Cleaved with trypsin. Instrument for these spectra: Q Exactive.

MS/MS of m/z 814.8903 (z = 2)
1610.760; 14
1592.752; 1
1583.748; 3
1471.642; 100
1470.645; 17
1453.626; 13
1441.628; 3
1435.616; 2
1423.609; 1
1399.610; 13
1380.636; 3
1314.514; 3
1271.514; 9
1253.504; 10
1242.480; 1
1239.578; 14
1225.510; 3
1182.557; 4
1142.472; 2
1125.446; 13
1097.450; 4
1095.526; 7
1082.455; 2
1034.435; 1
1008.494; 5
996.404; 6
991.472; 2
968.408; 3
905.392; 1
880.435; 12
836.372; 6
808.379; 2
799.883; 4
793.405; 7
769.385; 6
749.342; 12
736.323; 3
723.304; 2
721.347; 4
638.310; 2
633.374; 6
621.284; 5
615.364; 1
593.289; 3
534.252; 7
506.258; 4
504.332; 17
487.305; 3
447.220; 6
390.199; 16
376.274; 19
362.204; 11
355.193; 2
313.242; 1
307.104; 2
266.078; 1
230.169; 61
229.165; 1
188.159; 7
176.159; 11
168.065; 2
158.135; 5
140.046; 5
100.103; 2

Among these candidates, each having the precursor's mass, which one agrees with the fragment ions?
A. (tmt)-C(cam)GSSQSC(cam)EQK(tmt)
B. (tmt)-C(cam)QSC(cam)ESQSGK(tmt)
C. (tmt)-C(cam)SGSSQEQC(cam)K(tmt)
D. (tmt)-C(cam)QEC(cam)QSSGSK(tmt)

Answer: A
Matched ions (b and y): 18 for A, 4 for B, 10 for C and 4 for D.

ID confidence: 0.99
Peak assignments:
intact tag: 230.169
y1+: 376.274
y2+: 504.332
b1+: 390.199
y9+: 1239.578
b8+: 1125.446
y5+: 880.435
b5+: 749.342
a1+: 362.204
b9+: 1253.504
y4+: 793.405
b3+: 534.252
y7+: 1095.526
y3+: 633.374
b7+: 996.404
b2+: 447.220
b6+: 836.372
b4+: 621.284
y6+: 1008.494
y8+: 1182.557
a8+: 1097.450
a5+: 721.347
a3+: 506.258
a4+: 593.289
a7+: 968.408
y2-NH3+: 487.305
a9+: 1225.510
a6+: 808.379
y6-NH3+: 991.472
y3-H2O+: 615.364